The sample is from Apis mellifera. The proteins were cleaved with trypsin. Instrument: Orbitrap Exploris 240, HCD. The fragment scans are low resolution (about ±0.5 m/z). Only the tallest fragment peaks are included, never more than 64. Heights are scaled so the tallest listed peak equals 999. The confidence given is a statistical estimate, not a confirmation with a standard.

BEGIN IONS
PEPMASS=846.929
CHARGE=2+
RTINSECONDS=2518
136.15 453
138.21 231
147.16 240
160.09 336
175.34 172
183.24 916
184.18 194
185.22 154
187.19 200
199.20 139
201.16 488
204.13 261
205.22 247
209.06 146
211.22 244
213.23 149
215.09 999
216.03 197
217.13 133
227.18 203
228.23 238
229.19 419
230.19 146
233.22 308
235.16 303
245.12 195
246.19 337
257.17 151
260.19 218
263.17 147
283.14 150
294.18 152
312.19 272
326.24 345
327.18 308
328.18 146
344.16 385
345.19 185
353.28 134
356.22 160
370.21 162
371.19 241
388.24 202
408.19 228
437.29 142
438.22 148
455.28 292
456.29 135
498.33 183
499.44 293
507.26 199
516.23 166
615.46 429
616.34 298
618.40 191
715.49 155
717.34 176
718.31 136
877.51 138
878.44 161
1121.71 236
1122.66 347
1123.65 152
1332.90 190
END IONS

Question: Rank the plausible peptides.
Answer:
- MTEPIDEYVVQQLK: 99%

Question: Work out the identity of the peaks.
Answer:
* 136.15 = immonium Y
* 147.16 = y1
* 215.09 = b2-H2O
* 233.22 = b2
* 260.19 = y2
* 344.16 = b3-H2O
* 370.21 = y3-H2O
* 388.24 = y3
* 498.33 = y4-H2O
* 499.44 = y4-NH3
* 516.23 = y4
* 615.46 = y5
* 877.51 = y7
* 1121.71 = y9

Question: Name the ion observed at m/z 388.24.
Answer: The peak at m/z 388.24 comes from y3, that is, the last 3 residues (QLK), charge 1+.

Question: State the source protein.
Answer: Heat shock protein 83 (408928, A0A8U0WQG7), residues 513 to 526; it is shared, with other genes numbering 1.

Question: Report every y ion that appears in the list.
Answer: y1, y2, y3, y4, y5, y7 and y9.